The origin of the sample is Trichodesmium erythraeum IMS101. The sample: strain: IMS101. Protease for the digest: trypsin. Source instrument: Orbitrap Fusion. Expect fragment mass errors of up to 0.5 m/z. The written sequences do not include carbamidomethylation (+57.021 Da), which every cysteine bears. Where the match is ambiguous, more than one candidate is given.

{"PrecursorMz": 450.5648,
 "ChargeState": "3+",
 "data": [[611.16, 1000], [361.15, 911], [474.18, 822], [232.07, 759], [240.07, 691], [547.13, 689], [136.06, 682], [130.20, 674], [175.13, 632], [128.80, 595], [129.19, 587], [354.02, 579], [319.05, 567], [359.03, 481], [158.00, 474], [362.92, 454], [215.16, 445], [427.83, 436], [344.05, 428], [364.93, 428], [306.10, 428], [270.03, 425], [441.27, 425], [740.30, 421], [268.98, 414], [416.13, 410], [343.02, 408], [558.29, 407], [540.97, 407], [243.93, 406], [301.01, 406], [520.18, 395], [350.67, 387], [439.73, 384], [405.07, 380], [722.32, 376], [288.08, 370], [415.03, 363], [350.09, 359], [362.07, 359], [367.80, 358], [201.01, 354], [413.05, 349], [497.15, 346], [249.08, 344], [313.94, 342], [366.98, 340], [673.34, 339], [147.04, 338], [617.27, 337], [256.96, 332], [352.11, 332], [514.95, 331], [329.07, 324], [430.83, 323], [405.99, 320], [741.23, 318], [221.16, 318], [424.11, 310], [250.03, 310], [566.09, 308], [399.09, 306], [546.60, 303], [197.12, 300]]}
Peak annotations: 175.13 (y1) | 232.07 (y2) | 240.07 (b2) | 306.10 (y5 2+ or b5 2+) | 361.15 (y3) | 474.18 (y4) | 497.15 (b4) | 740.30 (y6)
Top candidate: [Gln->pyro-Glu]-QKQEIEHLEGR (0.99)
PTMs: cyclisation to pyroglutamate on the N-terminus; Molecular formula: C57H92N18O20; Calculated mass: 1348.6735 Da; Matched intensity: 18%; Bond coverage: 7 of 10; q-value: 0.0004; Neutral mass: 1348.673 Da; Residues whose order the peaks leave open: Q1-K2, Q3-E4, E6-H7